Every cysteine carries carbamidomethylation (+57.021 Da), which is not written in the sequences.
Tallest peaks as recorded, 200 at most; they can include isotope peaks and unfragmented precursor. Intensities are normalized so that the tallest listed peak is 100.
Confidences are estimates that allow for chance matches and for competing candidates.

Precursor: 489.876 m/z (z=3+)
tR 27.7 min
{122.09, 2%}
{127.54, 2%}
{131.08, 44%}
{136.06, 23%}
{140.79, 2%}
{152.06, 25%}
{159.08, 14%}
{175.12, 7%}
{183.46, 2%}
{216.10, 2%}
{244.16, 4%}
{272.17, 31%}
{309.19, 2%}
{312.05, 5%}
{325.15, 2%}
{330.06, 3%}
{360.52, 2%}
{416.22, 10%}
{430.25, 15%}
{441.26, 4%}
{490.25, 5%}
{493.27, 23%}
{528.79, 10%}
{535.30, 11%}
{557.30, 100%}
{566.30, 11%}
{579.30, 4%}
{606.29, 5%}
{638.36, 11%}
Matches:
1. SAGAGS[+79.9663]PARPPS[+79.9663]PR [0.90]
Formula: C54H92N20O24P2; Monoisotopic mass: 1466.6069 Da; Explained intensity: 34%; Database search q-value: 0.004; From protein: U7 snRNA-associated Sm-like protein LSm11 (LSM11, P83369); Residues: 10-23; Precursor neutral mass: 1466.606 Da; Order taken from the database: S1-A2, A4-S12
Fragment annotation: a2 (131.08), b2 (159.08), y1 (175.12), b3 (216.10), y2 (272.17), y8-H3PO4++ (430.25), y5-H3PO4 (535.30), y12-H3PO4++ (606.29)

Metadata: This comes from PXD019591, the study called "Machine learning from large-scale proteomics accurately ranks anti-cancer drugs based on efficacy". The analysed material came from Homo sapiens. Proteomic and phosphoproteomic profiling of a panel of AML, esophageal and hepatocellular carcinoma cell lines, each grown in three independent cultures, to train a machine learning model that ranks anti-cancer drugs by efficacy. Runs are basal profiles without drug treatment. Experimental condition: material: cancer cell line. Proteins were subjected to digestion with trypsin. The spectra were recorded on Q Exactive Plus.